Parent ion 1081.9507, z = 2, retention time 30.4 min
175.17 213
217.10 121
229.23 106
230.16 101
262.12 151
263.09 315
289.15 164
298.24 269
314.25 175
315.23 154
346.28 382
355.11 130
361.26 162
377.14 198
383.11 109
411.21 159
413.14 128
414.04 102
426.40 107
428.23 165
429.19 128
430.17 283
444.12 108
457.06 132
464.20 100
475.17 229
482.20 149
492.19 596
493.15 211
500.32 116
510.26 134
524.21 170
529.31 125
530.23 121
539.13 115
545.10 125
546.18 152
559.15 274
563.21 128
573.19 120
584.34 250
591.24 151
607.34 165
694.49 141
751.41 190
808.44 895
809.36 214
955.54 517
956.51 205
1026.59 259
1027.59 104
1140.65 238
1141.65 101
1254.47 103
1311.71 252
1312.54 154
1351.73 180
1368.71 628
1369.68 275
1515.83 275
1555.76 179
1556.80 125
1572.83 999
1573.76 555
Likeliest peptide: M[+15.9949]DNDVGFGGNNAFGGSNFGGGR
ID confidence: confident, 99%
Precursor error: -0.2 ppm
Matched intensity: 66%
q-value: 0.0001
Protein match: Heterogeneous nuclear ribonucleoprotein M isoform X1 (LOC411969, A0A7M7GYP7)
Residues: 441-462
Neutral mass: 2161.887 Da
Fragment matches: y1 = 175.17, y3 = 289.15, y4 = 346.28, y6 = 607.34, y7 = 694.49, y8 = 751.41, y9 = 808.44, y10 = 955.54, y11 = 1026.59, y12 = 1140.65, y14 = 1311.71, y15 = 1368.71, y16 = 1515.83, y17 = 1572.83, b2 = 263.09, b3 = 377.14, b4 = 492.19, b5 = 591.24, y17-NH3 = 1555.76, b4-NH3 = 475.17, b5-H2O = 573.19, a4 = 464.20, a5 = 563.21, b4+i = 493.15, y9+i = 809.36, y10+i = 956.51, y11+i = 1027.59, y12+i = 1141.65, y14+i = 1312.54, y15+i = 1369.68, y17-NH3+i = 1556.80, y17+i = 1573.76

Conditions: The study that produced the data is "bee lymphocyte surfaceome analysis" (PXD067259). Sampled organism(s): Apis mellifera. Sample details: material: hemocytes; extract: cell-surface tryptic shaving peptides. Protein cleavage by trypsin. These are HCD spectra acquired on Orbitrap Exploris 240. Fragment masses are of low resolution, good to about 0.5 m/z.